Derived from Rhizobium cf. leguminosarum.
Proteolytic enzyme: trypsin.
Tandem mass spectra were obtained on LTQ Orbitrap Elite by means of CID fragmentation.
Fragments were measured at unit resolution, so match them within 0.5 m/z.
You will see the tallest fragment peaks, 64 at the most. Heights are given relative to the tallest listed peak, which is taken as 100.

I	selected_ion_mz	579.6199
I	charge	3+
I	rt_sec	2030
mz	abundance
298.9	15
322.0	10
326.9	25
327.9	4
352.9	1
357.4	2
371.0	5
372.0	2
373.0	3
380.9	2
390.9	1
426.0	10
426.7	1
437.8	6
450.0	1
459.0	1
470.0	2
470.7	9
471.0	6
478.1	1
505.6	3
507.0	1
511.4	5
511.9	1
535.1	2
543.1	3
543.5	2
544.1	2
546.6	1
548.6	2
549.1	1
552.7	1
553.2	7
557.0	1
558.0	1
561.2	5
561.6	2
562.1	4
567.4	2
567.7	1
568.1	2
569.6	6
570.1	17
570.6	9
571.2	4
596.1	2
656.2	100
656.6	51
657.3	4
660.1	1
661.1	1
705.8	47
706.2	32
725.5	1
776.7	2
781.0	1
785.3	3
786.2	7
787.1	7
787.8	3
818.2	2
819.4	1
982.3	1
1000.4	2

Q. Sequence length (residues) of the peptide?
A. Its length is 15 residues.

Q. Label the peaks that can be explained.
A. y10^2 (543.5), y12^2 (656.2), y13^2 (705.8), b3 (426.0), b5^2 or b2 (326.9)

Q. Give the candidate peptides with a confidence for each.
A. YYVPEGEGKPIEEAR
Confidence in the match: 90%
Next best: none in contention

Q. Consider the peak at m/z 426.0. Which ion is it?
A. At m/z 426.0: b3, corresponding to the first 3 residues (YYV), charge 1+.

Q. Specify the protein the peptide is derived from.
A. GDYXXLXY domain-containing protein (A4A59_04510, A0A154IBG0, Rhizobium leguminosarum), residues 147 to 161; it is shared, with other genes numbering 12.